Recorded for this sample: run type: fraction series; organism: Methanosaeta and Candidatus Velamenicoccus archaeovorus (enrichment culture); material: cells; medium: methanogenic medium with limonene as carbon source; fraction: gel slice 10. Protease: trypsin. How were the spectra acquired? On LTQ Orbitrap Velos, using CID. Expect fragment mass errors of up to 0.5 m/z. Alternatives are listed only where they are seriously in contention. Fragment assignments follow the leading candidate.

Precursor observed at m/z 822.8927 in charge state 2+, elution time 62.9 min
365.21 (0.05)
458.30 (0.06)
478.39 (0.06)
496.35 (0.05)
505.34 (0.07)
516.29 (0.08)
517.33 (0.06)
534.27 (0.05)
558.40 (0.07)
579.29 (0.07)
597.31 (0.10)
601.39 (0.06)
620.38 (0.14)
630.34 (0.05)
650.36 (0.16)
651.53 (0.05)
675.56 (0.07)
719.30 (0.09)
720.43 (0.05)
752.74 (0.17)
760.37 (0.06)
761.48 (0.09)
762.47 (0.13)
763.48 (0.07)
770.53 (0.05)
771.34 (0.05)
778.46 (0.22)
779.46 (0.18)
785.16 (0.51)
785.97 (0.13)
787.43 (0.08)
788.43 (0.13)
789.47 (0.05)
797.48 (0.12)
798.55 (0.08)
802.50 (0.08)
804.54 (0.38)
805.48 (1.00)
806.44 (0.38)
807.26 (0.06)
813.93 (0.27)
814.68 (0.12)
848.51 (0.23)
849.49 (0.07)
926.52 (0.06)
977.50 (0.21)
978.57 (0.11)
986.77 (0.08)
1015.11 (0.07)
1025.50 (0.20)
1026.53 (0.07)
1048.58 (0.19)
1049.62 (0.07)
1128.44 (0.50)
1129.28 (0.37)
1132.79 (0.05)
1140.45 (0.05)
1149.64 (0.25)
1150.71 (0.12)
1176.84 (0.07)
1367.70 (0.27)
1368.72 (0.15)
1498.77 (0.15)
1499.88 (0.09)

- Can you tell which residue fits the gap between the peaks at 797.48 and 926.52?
  A residue mass of 129.04, that of glutamate (E), matches the observed gap of 129.04.

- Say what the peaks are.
  b4-H2O	365.21
b5-H2O	478.39
b5	496.35
y4	505.34
b6-H2O	579.29
b6	597.31
y5	620.38
b7-H2O	650.36
b7-H2O iso1	651.53
y12++	675.56
y6 or y13++	719.30
b8	797.48
b8 iso1	798.55
prec-H2O++	813.93
y7	848.51
y7 iso1	849.49
b9	926.52
y8	977.50
y8 iso1	978.57
b10	1025.50
b10 iso1	1026.53
y9	1048.58
y9 iso1	1049.62
b11	1140.45
y10	1149.64
y10 iso1	1150.71
b13	1367.70
b13 iso1	1368.72
b14	1498.77
b14 iso1	1499.88

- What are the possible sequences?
  1) [Gln->pyro-Glu]-QPSSLTAEEVDNIMK [confident, 99%]

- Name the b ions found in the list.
  b5, b6, b8, b9, b10, b11, b13 and b14.

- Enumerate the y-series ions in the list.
  y4, y5, y7, y8, y9, y10 and y12.